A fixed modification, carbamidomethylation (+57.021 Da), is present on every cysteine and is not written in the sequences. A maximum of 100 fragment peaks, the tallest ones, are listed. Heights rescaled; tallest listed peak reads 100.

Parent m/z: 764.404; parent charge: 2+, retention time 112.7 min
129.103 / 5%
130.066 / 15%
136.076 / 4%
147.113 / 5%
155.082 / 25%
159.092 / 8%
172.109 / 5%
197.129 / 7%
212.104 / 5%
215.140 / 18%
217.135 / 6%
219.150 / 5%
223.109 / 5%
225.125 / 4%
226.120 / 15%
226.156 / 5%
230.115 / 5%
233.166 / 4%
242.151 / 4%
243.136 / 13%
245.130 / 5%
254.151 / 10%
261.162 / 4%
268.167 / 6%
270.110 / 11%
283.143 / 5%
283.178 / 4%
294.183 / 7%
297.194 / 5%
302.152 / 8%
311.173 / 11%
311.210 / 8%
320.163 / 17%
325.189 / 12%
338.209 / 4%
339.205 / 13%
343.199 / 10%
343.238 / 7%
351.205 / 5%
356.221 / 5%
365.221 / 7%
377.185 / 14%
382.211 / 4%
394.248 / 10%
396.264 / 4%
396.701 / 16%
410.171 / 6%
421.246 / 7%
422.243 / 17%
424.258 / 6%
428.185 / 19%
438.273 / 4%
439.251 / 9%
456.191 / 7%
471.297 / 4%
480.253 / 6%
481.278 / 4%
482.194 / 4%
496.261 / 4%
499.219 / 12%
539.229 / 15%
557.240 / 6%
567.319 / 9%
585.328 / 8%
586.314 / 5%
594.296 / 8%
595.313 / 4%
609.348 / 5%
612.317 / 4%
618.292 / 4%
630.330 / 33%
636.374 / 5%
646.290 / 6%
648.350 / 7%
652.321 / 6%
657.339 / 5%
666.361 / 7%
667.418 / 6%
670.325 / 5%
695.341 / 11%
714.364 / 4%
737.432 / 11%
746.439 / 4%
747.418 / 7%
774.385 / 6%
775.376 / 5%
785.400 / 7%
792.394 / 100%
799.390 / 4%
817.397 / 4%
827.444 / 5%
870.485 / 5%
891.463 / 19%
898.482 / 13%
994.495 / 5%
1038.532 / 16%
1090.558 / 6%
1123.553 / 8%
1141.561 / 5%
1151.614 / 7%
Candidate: APGVGGAFAGIPGVGPFG (confidence 0.90)
Modifications: none; Formula: C72H106N18O19; Calculated monoisotopic mass: 1526.7882 Da; Bonds covered: 9 of 17; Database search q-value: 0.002; Protein's organism: Homo sapiens; Termini: one end was not made by the enzyme; Order not fixed by the main ion series: A1-G3, G6-F8, A9-G10, P12-V14, F17-G18
Interpreted peaks: 223.109: y2; 226.120: b3; 297.194: a4; 302.152: y3-H2O; 320.163: y3; 325.189: b4; 377.185: y4; 382.211: b5; 630.330: y7; 657.339: b8; 785.400: b10; 870.485: a11; 898.482: b11

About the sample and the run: Sampled organism(s): Homo sapiens. Sample details: material: decellularized lung tissue. enzyme=trypsin. Mass spectrometer: Orbitrap Fusion Lumos. Fragmentation method: HCD.